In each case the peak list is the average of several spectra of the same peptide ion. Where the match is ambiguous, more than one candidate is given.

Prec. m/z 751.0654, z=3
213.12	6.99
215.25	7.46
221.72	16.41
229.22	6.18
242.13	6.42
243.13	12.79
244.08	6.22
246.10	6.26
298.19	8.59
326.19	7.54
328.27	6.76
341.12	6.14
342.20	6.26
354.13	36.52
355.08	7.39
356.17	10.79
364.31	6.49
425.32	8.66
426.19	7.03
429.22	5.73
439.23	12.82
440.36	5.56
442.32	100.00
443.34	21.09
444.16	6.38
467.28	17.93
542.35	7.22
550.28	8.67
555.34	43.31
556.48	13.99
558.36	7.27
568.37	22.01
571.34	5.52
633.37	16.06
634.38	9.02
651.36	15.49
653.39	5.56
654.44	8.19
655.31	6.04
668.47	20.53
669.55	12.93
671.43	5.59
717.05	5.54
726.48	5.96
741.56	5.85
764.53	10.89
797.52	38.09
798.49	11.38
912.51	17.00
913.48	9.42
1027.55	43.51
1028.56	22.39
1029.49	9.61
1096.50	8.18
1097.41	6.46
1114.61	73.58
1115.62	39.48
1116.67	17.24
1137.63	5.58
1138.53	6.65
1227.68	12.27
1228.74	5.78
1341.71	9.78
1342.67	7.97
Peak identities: 246.10 y2 | 442.32 y4 | 221.72 y4++ | 555.34 y5 | 668.47 y6 | 797.52 y7 | 912.51 y8 | 1027.55 y9 | 1114.61 y10 | 1227.68 y11 | 1341.71 y12 | 671.43 y12++ | 354.13 b3 | 467.28 b4 | 568.37 b5 | 1137.63 b10 | 229.22 y2-NH3 | 328.27 y3-NH3 | 425.32 y4-NH3 | 726.48 y13-H2O++ | 550.28 b5-H2O | 651.36 b6-H2O | 764.53 b7-H2O | 213.12 a2 | 326.19 a3 | 439.23 a4 | 355.08 b3 isotope | 443.34 y4 isotope | 556.48 y5 isotope | 798.49 y7 isotope | 913.48 y8 isotope | 1028.56 y9 isotope | 1115.62 y10 isotope | 1228.74 y11 isotope | 1342.67 y12 isotope
Interpretation: Q(pyro)ELLTTLQNLSN(deam)DELLPVAR
Certainty: 99%
Other contenders: nothing close
Chemical formula: C98H163N25O35
Theoretical neutral mass: 2250.1743 Da
Bond coverage: 13 of 19
Protein match: Phosphoenolpyruvate carboxylase (ppc, P00864)
Location: 54-73
Protein's organism: Escherichia coli
Order not shown by the fragments: Q1-L3, T6-Q8, P17-V18, A19-R20

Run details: The sample derives from Escherichia coli. Precursor fragmentation: HCD. Fragment tolerance: 0.5 m/z.